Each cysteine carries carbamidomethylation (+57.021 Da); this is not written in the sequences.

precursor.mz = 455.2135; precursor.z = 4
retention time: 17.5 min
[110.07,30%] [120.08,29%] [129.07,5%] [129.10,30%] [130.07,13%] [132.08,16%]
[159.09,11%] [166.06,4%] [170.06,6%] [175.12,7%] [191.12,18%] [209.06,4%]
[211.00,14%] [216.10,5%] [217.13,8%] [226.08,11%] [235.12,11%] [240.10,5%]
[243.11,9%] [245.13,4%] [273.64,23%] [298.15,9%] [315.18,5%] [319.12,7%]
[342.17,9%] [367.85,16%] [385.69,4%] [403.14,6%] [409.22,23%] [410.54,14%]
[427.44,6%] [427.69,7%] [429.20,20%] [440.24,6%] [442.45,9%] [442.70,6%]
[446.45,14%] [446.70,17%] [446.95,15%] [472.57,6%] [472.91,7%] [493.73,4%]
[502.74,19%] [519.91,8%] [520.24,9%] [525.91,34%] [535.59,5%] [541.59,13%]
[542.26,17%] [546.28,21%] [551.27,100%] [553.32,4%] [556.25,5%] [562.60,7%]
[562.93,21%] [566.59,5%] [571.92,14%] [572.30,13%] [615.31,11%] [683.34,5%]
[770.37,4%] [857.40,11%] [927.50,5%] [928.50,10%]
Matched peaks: 175.12 y1 +R | 409.22 y3 +SF | 546.28 y4 +H | 273.64 y4++ | 683.34 y5 +H | 342.17 y5++ | 770.37 y6 +S | 385.69 y6++ | 857.40 y7 +S | 429.20 y7++ | 502.74 y8++ +F | 551.27 y9++ +P | 367.85 y9+++ | 615.31 y10++ +K | 410.54 y10+++ | 472.57 y11+++ +W | 525.91 y12+++ +C | 243.11 b2 +NQ | 403.14 b3 +C | 493.73 y8-H2O++ | 542.26 y9-H2O++ | 226.08 b2-NH3 | 217.13 int PF-CO | 245.13 int PF | 315.18 int WK | 556.25 int PFSSH | 110.07 immonium H | 120.08 immonium F | 159.09 immonium W | 472.91 y11+++ isotope
Best candidate: NQCWKPFSSHHSFR
Confidence: secure, 99%
Competing matches: none close
Modified residues: only the fixed ones
Elemental formula: C81H112N26O21S
Monoisotopic mass: 1816.8216 Da
Share of listed intensity explained: 58%
Protein's organism: Homo sapiens
Precursor neutral mass: 1816.825 Da

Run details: Source species: Homo sapiens. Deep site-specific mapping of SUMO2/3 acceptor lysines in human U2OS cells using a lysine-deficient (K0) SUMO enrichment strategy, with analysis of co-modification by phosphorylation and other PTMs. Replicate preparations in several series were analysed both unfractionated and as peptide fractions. The sample: strain: U2OS; material: cells; method: Q Exactive HF; fraction: F6. Cleaved with trypsin. Note that fragmentation was by HCD.